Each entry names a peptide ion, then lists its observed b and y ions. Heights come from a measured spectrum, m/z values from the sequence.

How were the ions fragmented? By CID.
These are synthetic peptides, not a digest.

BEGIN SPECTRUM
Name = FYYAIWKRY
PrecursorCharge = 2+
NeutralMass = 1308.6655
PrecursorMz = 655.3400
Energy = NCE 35
m/z (Th) | intensity % | label
----- | ----- | -----
311.139 | 39 | b2
338.182 | 26 | y2
383.224 | 8 | y5++
418.742 | 15 | y6++
466.277 | 31 | y3
474.202 | 35 | b3
500.274 | 100 | y7++
545.239 | 32 | b4
564.803 | 36 | b8++
581.806 | 31 | y8++
658.324 | 3 | b5
765.441 | 61 | y5
836.478 | 70 | y6
844.403 | 9 | b6
999.541 | 66 | y7
1162.604 | 3 | y8
END SPECTRUM

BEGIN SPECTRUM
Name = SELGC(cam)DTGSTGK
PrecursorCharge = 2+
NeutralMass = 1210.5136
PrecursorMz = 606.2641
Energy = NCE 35
m/z (Th) | intensity % | label
----- | ----- | -----
204.134 | 2 | y2
217.082 | 19 | b2
305.182 | 4 | y3
330.166 | 11 | b3
387.187 | 5 | b4
392.214 | 4 | y4
413.174 | 5 | y8++
441.685 | 1 | y9++
449.235 | 9 | y5
498.227 | 100 | y10++
547.218 | 8 | b5
550.283 | 14 | y6
562.748 | 6 | y11++
662.245 | 7 | b6
665.310 | 15 | y7
763.293 | 5 | b7
820.314 | 4 | b8
825.341 | 22 | y8
882.362 | 72 | y9
907.346 | 4 | b9
995.446 | 42 | y10
1008.394 | 4 | b10
1065.415 | 2 | b11
END SPECTRUM

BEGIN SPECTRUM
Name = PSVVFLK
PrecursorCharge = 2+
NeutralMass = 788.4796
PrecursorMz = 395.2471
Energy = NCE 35
m/z (Th) | intensity % | label
----- | ----- | -----
147.113 | 14 | y1
185.092 | 24 | b2
260.197 | 7 | y2
284.160 | 9 | b3
303.205 | 1 | y5++
346.721 | 3 | y6++
383.229 | 11 | b4
407.265 | 14 | y3
506.334 | 39 | y4
530.297 | 11 | b5
605.402 | 87 | y5
643.381 | 9 | b6
692.434 | 100 | y6
END SPECTRUM

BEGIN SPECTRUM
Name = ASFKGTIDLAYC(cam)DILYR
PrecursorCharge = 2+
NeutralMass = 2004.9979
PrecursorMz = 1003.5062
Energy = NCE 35
m/z (Th) | intensity % | label
----- | ----- | -----
338.182 | 9 | y2
410.714 | 6 | b8++
434.240 | 12 | b4
451.266 | 16 | y3
467.256 | 6 | b9++
491.261 | 9 | b5
502.774 | 9 | b10++
564.350 | 66 | y4
592.309 | 34 | b6
593.800 | 9 | y9++
651.313 | 12 | y10++
664.321 | 16 | b12++
679.377 | 19 | y5
705.393 | 22 | b7
707.855 | 16 | y11++
721.835 | 6 | b13++
758.379 | 16 | y12++
778.377 | 6 | b14++
786.890 | 22 | y13++
820.420 | 59 | b8
834.919 | 6 | b15++
839.408 | 47 | y6
850.937 | 25 | y14++
916.450 | 6 | b16++
924.472 | 34 | y15++
933.504 | 31 | b9
967.988 | 16 | y16++
1073.508 | 72 | y8
1167.604 | 16 | b11
1186.593 | 100 | y9
1301.620 | 100 | y10
1327.635 | 16 | b12
1414.703 | 28 | y11
1442.662 | 22 | b13
1515.751 | 22 | y12
1555.746 | 19 | b14
1572.773 | 84 | y13
1668.830 | 6 | b15
1831.894 | 3 | b16
END SPECTRUM

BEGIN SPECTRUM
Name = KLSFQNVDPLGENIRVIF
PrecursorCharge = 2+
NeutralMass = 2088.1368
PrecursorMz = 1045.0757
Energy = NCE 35
m/z (Th) | intensity % | label
----- | ----- | -----
476.287 | 1 | b4
534.340 | 3 | y4
604.345 | 2 | b5
647.424 | 1 | y5
718.388 | 1 | b6
761.467 | 7 | y6
817.457 | 8 | b7
856.460 | 6 | b15++
890.509 | 2 | y7
905.994 | 9 | b16++
932.484 | 70 | b8
947.531 | 9 | y8
962.536 | 37 | b17++
981.028 | 1 | y17++
1060.615 | 1 | y9
1142.620 | 4 | b10
1157.668 | 100 | y10
1272.695 | 17 | y11
1328.684 | 4 | b12
1371.763 | 3 | y12
1442.727 | 1 | b13
1485.806 | 7 | y13
1555.812 | 2 | b14
1613.865 | 2 | y14
1760.933 | 1 | y15
1847.965 | 2 | y16
END SPECTRUM

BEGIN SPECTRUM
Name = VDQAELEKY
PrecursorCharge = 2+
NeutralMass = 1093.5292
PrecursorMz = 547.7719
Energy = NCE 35
m/z (Th) | intensity % | label
----- | ----- | -----
182.081 | 45 | y1
215.103 | 31 | b2
310.176 | 85 | y2
343.161 | 31 | b3
376.695 | 8 | y6++
414.198 | 21 | b4
439.219 | 41 | y3
440.724 | 35 | y7++
457.235 | 22 | b8++
498.238 | 8 | y8++
552.303 | 7 | y4
656.325 | 30 | b6
681.345 | 47 | y5
752.383 | 69 | y6
785.368 | 100 | b7
880.441 | 60 | y7
913.463 | 77 | b8
995.468 | 22 | y8
END SPECTRUM

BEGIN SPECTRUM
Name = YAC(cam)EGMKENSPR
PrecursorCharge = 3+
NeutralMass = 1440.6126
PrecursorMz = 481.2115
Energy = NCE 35
m/z (Th) | intensity % | label
----- | ----- | -----
136.589 | 1 | y2++
235.108 | 11 | b2
272.172 | 1 | y2
359.204 | 2 | y3
365.696 | 3 | y6++
395.138 | 5 | b3
459.727 | 15 | y8++
473.247 | 3 | y4
524.181 | 17 | b4
602.289 | 2 | y5
604.263 | 100 | y10++
639.782 | 30 | y11++
712.243 | 1 | b6
END SPECTRUM

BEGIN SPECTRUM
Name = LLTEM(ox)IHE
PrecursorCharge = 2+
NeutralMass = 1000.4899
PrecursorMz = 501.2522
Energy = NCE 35
m/z (Th) | intensity % | label
----- | ----- | -----
227.175 | 25 | b2
285.119 | 4 | y2
328.223 | 4 | b3
388.168 | 15 | y6++
398.203 | 4 | y3
427.726 | 4 | b7++
444.710 | 4 | y7++
457.266 | 6 | b4
545.239 | 6 | y4
674.281 | 8 | y5
717.385 | 2 | b6
775.329 | 100 | y6
888.413 | 2 | y7
END SPECTRUM

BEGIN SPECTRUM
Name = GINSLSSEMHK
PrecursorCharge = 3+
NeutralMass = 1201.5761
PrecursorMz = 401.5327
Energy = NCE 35
m/z (Th) | intensity % | label
----- | ----- | -----
171.113 | 6 | b2
516.743 | 100 | y9++
END SPECTRUM

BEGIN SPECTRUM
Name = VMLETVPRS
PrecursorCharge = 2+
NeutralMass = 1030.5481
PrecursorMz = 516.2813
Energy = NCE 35
m/z (Th) | intensity % | label
----- | ----- | -----
231.116 | 34 | b2
262.151 | 2 | y2
344.200 | 15 | b3
359.204 | 72 | y3
401.227 | 28 | y7++
458.272 | 29 | y4
463.760 | 24 | b8++
466.747 | 8 | y8++
473.243 | 24 | b4
559.320 | 57 | y5
574.291 | 11 | b5
673.359 | 33 | b6
688.362 | 49 | y6
770.412 | 1 | b7
801.446 | 100 | y7
926.513 | 1 | b8
932.487 | 3 | y8
END SPECTRUM

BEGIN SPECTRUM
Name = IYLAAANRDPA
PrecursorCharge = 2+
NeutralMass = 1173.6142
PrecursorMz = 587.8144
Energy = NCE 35
m/z (Th) | intensity % | label
----- | ----- | -----
187.108 | 29 | y2
277.155 | 32 | b2
302.135 | 10 | y3
357.680 | 2 | y7++
390.239 | 24 | b3
393.199 | 1 | y8++
437.251 | 1 | b8++
449.741 | 22 | y9++
458.236 | 12 | y4
461.276 | 20 | b4
494.764 | 16 | b9++
531.272 | 8 | y10++
532.313 | 26 | b5
543.291 | 41 | b10++
572.279 | 38 | y5
603.350 | 12 | b6
643.316 | 57 | y6
714.353 | 58 | y7
717.393 | 4 | b7
785.390 | 49 | y8
873.494 | 21 | b8
898.474 | 42 | y9
988.521 | 100 | b9
1061.537 | 2 | y10
END SPECTRUM

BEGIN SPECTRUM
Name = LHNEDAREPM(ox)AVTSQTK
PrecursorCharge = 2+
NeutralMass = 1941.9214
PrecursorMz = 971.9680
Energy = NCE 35
m/z (Th) | intensity % | label
----- | ----- | -----
365.193 | 9 | b3
376.219 | 6 | y3
463.251 | 26 | y4
494.236 | 12 | b4
564.299 | 76 | y5
605.269 | 5 | b10++
609.263 | 91 | b5
632.322 | 3 | y11++
640.788 | 12 | b11++
663.367 | 21 | y6
667.840 | 14 | y12++
680.300 | 11 | b6
690.322 | 23 | b12++
725.354 | 3 | y13++
734.404 | 20 | y7
740.846 | 15 | b13++
784.362 | 9 | b14++
789.875 | 3 | y14++
836.401 | 44 | b7
846.896 | 65 | y15++
848.391 | 24 | b15++
881.440 | 8 | y8
898.915 | 52 | b16++
915.426 | 32 | y16++
965.444 | 32 | b8
978.492 | 6 | y9
1062.496 | 6 | b9
1107.535 | 11 | y10
1209.532 | 15 | b10
1263.636 | 11 | y11
1280.569 | 17 | b11
1334.673 | 100 | y12
1379.637 | 70 | b12
1449.700 | 12 | y13
1480.685 | 20 | b13
1567.717 | 6 | b14
1578.743 | 5 | y14
1692.786 | 5 | y15
1695.776 | 9 | b15
END SPECTRUM